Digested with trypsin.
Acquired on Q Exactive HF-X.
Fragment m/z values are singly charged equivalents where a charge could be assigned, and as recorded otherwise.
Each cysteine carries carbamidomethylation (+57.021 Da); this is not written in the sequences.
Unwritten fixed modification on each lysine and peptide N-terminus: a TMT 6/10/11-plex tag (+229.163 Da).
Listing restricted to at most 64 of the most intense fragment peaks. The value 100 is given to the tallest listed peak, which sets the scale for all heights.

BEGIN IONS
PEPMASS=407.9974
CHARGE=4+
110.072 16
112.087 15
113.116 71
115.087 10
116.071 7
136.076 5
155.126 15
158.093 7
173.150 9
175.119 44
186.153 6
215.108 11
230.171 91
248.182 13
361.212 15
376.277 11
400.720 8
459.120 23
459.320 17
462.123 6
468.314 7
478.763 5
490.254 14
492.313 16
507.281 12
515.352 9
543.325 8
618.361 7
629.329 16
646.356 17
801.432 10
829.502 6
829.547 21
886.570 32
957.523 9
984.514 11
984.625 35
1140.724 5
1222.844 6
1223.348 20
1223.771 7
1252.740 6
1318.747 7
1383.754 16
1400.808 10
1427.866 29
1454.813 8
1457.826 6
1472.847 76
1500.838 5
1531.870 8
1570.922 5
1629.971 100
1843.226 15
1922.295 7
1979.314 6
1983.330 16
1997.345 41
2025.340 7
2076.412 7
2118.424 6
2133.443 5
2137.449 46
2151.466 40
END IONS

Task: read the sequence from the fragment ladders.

Precursor record: m/z 407.9974 | charge 4+ | neutral mass 1627.960 Da.

We read the y series from the C-terminus, starting from water plus a proton (19.018):
y1 175.119: +156.101 = R
y? 829.547: +654.428 = residues not identified by this step
y? 886.570: +57.023 = G
Step from the final y ion to the whole peptide (MH+): 742.40 = residues not identified by this step

The b series goes from the N-terminus, and its starting value is a proton (1.007):
b1 361.212: +360.205 = M with the terminal +229.16
b2 490.254: +129.042 = E
b3 646.356: +156.102 = R
b? 984.514: +338.158 = residues not identified by this step
Whole peptide (MH+, less water) minus the last b ion: 626.44 = residues not identified by this step

Between the cleavages of b 646.356 and y 886.570, by the precursor mass: 97.05 = P
Between the cleavages of b 984.514 and y 829.547, by the precursor mass: 184.09 = possibly P + S
Between the cleavages of b 984.514 and y 175.119, by the precursor mass: 470.34 = possibly K(+229.16) + L/I

The steps fix MERPG<gap 184.09><gap 470.34>R, where a mass stands for residues that they leave open.

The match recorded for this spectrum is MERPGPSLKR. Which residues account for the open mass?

PS accounts for the 184.09 gap (calc. 184.085).
LK(+229.16) accounts for the 470.34 gap (calc. 470.342).
The peptide's calculated mass is 1627.960 Da.

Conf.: confident
Fragment assignments: y1 at 175.119 | y5 at 829.547 | y6 at 886.570 | y7 2+ at 492.313 | b1 at 361.212 | b2 at 490.254 | b3 at 646.356 | b5 2+ at 400.720 | b7 at 984.514 | y1-NH3 at 158.093 | y2-NH3 at 515.352 | b3-NH3 at 629.329 | a3 at 618.361 | imm R-NH3 at 112.087 | whole tag at 230.171